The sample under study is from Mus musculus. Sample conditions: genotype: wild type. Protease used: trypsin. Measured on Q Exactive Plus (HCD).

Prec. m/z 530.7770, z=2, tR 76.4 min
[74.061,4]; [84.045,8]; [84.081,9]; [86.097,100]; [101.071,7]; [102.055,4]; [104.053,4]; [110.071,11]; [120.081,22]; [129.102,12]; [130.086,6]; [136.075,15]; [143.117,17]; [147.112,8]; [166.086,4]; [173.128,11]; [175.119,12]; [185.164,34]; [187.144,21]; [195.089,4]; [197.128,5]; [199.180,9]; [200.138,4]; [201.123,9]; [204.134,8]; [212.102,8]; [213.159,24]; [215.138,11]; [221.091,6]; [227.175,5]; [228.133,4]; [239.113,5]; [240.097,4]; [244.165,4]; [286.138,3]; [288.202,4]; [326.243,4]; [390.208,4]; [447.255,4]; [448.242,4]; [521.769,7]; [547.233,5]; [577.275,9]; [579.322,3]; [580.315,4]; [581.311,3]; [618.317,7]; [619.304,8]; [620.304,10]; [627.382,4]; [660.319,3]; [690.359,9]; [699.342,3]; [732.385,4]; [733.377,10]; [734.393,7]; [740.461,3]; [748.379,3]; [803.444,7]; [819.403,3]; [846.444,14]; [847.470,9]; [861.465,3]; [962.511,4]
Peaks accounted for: 175.119 (y1+); 288.202 (y2+); 577.275 (y4+); 690.359 (y5+); 803.444 (y6+); 240.097 (b2-H2O+); 101.071 (a1+); 521.769 (precursor-H2O++); 84.045 (imm E-H2O); 86.097 (imm L/I); 102.055 (imm E)
Likeliest peptide: QELLEC[+57.0215]IR
Certainty: 99%
Runners-up: nothing close
Modified residues: carbamidomethylation on C6 | Molecular formula: C44H77N13O15S | Mass error: +1.1 ppm | Explained intensity: 29% | Cleavages seen: 5 of 7 | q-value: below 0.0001 | Residues the ladder does not order: Q1-E2, E5-C6